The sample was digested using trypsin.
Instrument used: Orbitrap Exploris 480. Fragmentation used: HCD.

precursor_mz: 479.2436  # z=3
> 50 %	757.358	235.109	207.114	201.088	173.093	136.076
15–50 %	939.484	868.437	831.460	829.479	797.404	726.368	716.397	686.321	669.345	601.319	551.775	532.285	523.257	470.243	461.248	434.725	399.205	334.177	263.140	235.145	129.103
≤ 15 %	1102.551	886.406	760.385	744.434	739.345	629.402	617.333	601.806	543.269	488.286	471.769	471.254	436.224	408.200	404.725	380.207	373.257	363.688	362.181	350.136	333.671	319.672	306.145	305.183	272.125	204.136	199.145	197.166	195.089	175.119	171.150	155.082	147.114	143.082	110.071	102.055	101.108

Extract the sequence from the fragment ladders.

The uncharged mass of the precursor at m/z 479.2436 (3+) is 1434.709 Da.

For the y series, read from the C-terminus and start from water plus a proton (19.018):
y1 175.119: +156.101 = R
y? 461.248: +286.129 = a gap (residues unknown)
y? 532.285: +71.037 = A
y? 669.345: +137.060 = H
y? 726.368: +57.023 = G
y? 797.404: +71.036 = A
y? 868.437: +71.033 = A
y? 939.484: +71.047 = A
y? 1102.551: +163.067 = Y
Whole peptide (MH+) minus the last y ion: 333.17 = a gap that may be F + W (this step gives no order)

The b series goes from the N-terminus, and its starting value is a proton (1.007):
b2 235.109: +234.102 = a gap that may be A + Y, or F + S, or H + P (this step gives no order)
b3 334.177: +99.068 = V

What the steps support is [234.102]VYAAAGHA[286.129]R; they leave the rest open.

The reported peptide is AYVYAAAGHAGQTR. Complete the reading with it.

- AY: calculated 234.100, observed 234.102
- GQT: calculated 286.128, observed 286.129
Whole peptide: calculated 1434.700 Da, measured 1434.709.

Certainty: near certain, 99%
What each peak is:
| m/z | ion |
|---|---|
| 175.119 | y1 |
| 461.248 | y4 |
| 532.285 | y5 |
| 669.345 | y6 |
| 726.368 | y7 |
| 363.688 | y7²⁺ |
| 797.404 | y8 |
| 399.205 | y8²⁺ |
| 868.437 | y9 |
| 434.725 | y9²⁺ |
| 939.484 | y10 |
| 470.243 | y10²⁺ |
| 1102.551 | y11 |
| 551.775 | y11²⁺ |
| 235.109 | b2 |
| 334.177 | b3 |
| 207.114 | a2 |
| 143.082 | internal-AA |
| 195.089 | internal-GH |
| 235.145 | internal-YV-CO |
| 263.140 | internal-YV |
| 306.145 | internal-YAA |
| 110.071 | imm H |
| 136.076 | imm Y |
Likely also present: AEAYSMTGK, charge 2, m/z 479.22; its peaks: y1 147.114, b2 201.088, y2 204.136, b3 272.125, y3 305.183, y4 436.224, y5 523.257, y6 686.321, y7 757.358, y8 886.406